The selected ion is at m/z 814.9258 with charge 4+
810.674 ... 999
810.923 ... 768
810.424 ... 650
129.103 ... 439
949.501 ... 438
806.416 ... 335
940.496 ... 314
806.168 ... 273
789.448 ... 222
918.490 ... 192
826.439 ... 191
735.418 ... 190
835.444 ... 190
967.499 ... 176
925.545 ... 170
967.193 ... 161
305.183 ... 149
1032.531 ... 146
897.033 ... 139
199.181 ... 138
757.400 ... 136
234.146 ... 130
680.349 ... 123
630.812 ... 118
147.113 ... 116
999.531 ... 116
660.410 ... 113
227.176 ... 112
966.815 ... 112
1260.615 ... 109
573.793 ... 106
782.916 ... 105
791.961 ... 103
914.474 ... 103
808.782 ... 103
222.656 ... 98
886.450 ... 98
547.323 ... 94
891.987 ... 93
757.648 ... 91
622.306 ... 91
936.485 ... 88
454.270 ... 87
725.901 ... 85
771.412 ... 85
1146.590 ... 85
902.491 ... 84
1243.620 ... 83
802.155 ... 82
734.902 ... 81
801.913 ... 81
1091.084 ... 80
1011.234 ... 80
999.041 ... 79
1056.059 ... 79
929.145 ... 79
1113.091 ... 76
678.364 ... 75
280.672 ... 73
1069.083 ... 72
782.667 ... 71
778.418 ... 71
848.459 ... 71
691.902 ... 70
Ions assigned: [(147.113, "y1"), (234.146, "y2"), (305.183, "y3"), (547.323, "y5"), (660.410, "y6"), (789.448, "y7"), (918.490, "y8"), (1032.531, "y9"), (1146.590, "y10"), (573.793, "y10^2"), (1260.615, "y11"), (630.812, "y11^2"), (680.349, "y12^2"), (886.450, "y23^3"), (929.145, "y24^3"), (757.400, "y26^4"), (782.667, "y27^4"), (678.364, "b11^2"), (734.902, "b12^2"), (778.418, "b13^2"), (835.444, "b14^2"), (891.987, "b15^2"), (949.501, "b16^2"), (999.041, "b17^2"), (1056.059, "b18^2"), (1113.091, "b19^2"), (129.103, "y1-18"), (622.306, "y11-17^2"), (454.270, "b4-18"), (725.901, "b12-18^2"), (826.439, "b14-18^2"), (940.496, "b16-18^2"), (810.424, "parent-18^4"), (810.674, "parent-17^4"), (199.181, "internal-IL-28"), (227.176, "internal-IL"), (757.648, "y26^4 iso1"), (782.916, "y27^4 iso1"), (810.923, "parent-17^4 iso1")]
What it could be:
* ETKLQDEIERILSNIDVNNNEELNKASK (confidence 0.99)
Explained intensity: 71%; Cleavages seen: 20 of 27; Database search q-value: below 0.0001; Neutral mass: 3255.674 Da; Stretches of unproven order: K3-L4, D6-I11, N24-K25

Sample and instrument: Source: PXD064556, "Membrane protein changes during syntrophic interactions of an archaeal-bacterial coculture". The study's record names Nitratidesulfovibrio vulgaris str. Hildenborough and Methanococcus maripaludis S2. Recorded for this sample: treatment: monoculture; material: whole cells; medium: CCMA medium, anaerobic, 37 °C; time: stationary phase. enzyme=trypsin. Setup: Orbitrap Exploris 480, HCD.